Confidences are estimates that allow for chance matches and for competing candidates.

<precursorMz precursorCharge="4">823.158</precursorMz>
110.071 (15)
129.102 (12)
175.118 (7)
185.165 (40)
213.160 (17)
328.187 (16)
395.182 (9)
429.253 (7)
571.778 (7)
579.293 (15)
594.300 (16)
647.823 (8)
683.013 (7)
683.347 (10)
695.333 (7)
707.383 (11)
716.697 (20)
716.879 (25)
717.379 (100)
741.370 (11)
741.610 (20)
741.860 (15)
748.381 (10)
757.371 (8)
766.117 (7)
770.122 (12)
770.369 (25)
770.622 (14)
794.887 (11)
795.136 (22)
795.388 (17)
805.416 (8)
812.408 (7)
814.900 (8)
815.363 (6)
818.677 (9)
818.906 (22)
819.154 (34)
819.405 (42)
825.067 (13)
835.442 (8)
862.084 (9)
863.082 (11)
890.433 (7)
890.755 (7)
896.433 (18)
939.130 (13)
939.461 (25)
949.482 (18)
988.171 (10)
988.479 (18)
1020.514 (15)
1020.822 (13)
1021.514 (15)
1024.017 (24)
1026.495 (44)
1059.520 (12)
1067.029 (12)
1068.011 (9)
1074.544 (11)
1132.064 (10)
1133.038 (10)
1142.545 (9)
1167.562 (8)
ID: IVDFKTDHADTPEQLREHHANQLNAYAR
Assignment confidence: 99%
Other candidates: n/a
PTMs: none; Chemical formula: C142H217N45O46; Calculated monoisotopic mass: 3288.6024 Da; Share of listed intensity explained: 63%
Peaks accounted for: imm(H) (110.07) | y1 (175.12) | a2 (185.17) | b2 (213.16) | b3 (328.19) | b10^2+ (571.78) | y10^2+ (579.29) | y5 (594.30) | y11^2+ (647.82) | y17^3+ (683.01) | y17^3+ isotope (683.35) | y6 (707.38) | y18^3+ (716.70) | b19^3+ (757.37) | y26^4+ (770.12) | y26^4+ isotope (770.37) | y26^4+ 2nd isotope (770.62) | y27^4+ (794.89) | y27^4+ isotope (795.14) | y27^4+ 2nd isotope (795.39) | prec-NH3^4+ (818.91) | prec-NH3^4+ isotope (819.15) | prec-NH3^4+ 2nd isotope (819.41) | y7 (835.44) | y23^3+ (896.43) | y24^3+ (939.13) | b8-NH3 (939.46) | y8 (949.48) | y9 (1020.51) | y9 isotope (1021.51) | y17^2+ (1024.02) | y26^3+ (1026.50) | y27^3+ (1059.52) | b18^2+ (1067.03) | y18^2+ (1074.54) | y19^2+ (1132.06) | b10 (1142.55) | y20^2+ (1167.56)

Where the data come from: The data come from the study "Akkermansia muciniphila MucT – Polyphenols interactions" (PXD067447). Organism: Akkermansia muciniphila ATCC BAA-835. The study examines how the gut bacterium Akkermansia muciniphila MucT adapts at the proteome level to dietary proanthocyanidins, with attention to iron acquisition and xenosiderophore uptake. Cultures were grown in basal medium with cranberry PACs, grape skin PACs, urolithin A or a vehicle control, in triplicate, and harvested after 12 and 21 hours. Sample details: strain: MucT (ATCC BAA-835); material: cells; medium: basal medium; treatment: vehicle control; time: 21 h. Protein cleavage by trypsin. Acquisition details: instrument Orbitrap Exploris 480, fragmentation HCD.